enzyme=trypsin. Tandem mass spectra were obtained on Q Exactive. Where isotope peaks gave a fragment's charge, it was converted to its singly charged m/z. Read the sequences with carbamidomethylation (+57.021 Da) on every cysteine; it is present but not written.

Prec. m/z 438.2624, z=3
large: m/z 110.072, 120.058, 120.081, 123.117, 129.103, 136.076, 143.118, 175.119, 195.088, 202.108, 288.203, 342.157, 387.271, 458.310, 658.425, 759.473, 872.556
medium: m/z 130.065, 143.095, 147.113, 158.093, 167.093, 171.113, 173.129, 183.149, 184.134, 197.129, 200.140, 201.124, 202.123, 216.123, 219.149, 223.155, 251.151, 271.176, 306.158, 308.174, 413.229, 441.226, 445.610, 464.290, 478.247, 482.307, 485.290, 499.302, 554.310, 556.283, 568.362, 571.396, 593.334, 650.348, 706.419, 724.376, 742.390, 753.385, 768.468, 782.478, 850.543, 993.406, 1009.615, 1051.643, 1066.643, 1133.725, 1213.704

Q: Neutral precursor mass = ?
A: By the relation M = (m/z − 1.00728) × 3, M is 1311.765 Da.

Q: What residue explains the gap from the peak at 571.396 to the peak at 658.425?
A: The peaks are 87.029 apart, matching serine (S) with residue mass 87.032.

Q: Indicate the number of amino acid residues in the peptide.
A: Residues: 12.

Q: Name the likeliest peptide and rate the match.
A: VFGHITSIAVLR (high)

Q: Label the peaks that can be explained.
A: imm. H (110.072), imm. F (120.081), int AV-CO (143.118), y1-NH3 (158.093), int GH-CO (167.093), int AV (171.113), int SI-CO (173.129), y1 (175.119), int GH (195.088), int SI (201.124), a2 (219.149), int HI-CO (223.155), int HI (251.151), y2-NH3 (271.176), y2 (288.203), int GHI (308.174), int FGH (342.157), y3 (387.271), a4 (413.229), b4 (441.226), y4 (458.310), b5 (554.310), y5 (571.396), y6 (658.425), b7-H2O (724.376), b7 (742.390), y7 (759.473), y8 (872.556), y9 (1009.615), y10 (1066.643), y11 (1213.704)